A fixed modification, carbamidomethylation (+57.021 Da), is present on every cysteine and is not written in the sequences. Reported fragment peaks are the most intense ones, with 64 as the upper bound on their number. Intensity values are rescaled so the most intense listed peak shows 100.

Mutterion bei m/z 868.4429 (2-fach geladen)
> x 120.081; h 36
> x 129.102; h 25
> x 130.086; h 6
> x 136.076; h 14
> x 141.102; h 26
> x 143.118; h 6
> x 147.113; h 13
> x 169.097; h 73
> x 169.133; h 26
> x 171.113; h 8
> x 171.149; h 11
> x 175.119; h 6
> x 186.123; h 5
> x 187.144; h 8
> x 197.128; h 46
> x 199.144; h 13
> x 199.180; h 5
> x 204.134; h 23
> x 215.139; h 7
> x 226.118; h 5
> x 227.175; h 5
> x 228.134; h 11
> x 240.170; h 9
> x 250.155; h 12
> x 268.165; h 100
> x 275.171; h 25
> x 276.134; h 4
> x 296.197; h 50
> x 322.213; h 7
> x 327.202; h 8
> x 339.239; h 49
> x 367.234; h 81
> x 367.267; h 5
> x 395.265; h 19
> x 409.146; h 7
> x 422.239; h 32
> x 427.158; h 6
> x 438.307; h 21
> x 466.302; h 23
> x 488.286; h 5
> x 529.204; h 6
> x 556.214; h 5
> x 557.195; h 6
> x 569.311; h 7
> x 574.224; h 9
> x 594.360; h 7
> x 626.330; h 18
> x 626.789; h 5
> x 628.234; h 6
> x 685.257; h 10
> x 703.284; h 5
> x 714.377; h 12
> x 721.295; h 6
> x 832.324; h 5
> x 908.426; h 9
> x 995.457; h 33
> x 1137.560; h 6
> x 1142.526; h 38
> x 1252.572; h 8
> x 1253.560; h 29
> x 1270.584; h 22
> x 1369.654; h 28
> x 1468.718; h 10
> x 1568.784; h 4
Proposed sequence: APVVVQFSN(-17.03)GGAGFFAGK, 0.70; else something unlisted, 0.30
Measured neutral mass: 1734.871 Da
Assigned peaks: 268.165 (b3), 367.234 (b4), 169.097 (b2), 296.197 (internal PVV), 339.239 (a4), 197.128 (internal PV), 1142.526 (y12), 120.081 (immonium F), 995.457 (y11), 422.239 (y4), 1253.560 (y13-17), 1369.654 (y14), 141.102 (a2), 169.133 (internal PV-28), 129.102 (y1-18), 275.171 (y3), 466.302 (b5), 204.134 (y2), 1270.584 (y13), 438.307 (a5), 395.265 (internal PVVV), 626.330 (y6), 199.144 (internal VV), 147.113 (y1), 250.155 (b3-18), 228.134 (internal VQ), 171.149 (internal VV-28), 1468.718 (y15), 240.170 (a3), 908.426 (y10), 1252.572 (y13-18), 327.202 (internal VVQ), 594.360 (b6), 569.311 (y5), 130.086 (y1-17), 626.789 (y13-18^2+), 186.123 (y2-18), 276.134 (internal QF)

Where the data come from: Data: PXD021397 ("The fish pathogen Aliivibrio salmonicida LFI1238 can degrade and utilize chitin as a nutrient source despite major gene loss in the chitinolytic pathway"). Sample from Aliivibrio salmonicida LFI1238. Sample details: strain: LFI1238; medium: minimal medium with 1% beta-chitin as sole carbon source; time: mid-exponential phase. Enzyme used for proteolysis: trypsin. The instrument in this experiment was Q Exactive; ions were fragmented by HCD.